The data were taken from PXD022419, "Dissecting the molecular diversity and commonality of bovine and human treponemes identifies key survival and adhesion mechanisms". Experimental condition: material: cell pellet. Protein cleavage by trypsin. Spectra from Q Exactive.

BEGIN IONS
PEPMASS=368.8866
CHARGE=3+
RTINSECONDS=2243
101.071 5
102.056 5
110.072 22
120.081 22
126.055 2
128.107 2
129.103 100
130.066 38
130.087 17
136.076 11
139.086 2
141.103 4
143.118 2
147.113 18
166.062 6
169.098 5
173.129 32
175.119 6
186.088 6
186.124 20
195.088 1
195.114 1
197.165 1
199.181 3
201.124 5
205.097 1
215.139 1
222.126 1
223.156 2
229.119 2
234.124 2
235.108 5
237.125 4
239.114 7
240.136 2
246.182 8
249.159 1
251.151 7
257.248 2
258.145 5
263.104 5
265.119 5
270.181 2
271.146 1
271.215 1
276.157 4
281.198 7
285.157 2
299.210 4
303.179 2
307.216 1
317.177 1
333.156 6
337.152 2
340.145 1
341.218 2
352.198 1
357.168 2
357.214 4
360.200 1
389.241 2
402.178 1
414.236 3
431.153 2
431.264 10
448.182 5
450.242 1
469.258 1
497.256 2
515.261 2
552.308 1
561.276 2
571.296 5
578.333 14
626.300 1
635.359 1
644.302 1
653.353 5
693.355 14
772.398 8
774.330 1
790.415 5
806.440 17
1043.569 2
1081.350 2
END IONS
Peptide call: IGKLDFGQVK (very high)
Bond coverage: 6 of 9; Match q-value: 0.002; Observed mass: 1103.638 Da
Fragment matches: 101.07 [Q immonium], 120.08 [F immonium], 129.10 [y1-H2O], 130.09 [y1-NH3], 141.10 [b3-H2O^2], 143.12 [a2], 147.11 [y1], 246.18 [y2], 271.22 [a3], 281.20 [b3-H2O], 285.16 [GQV internal], 299.21 [b3], 333.16 [FGQ internal], 357.21 [y3-NH3], 414.24 [y4-NH3], 431.26 [y4], 448.18 [DFGQ internal], 578.33 [y5], 693.36 [y6], 806.44 [y7]
Likely also present: SLIHTYLEK, charge 3, m/z 368.54; its peaks: 201.12 [b2], 276.16 [y2], 389.24 [y3], 552.31 [y4], 653.35 [y5], 790.42 [y6]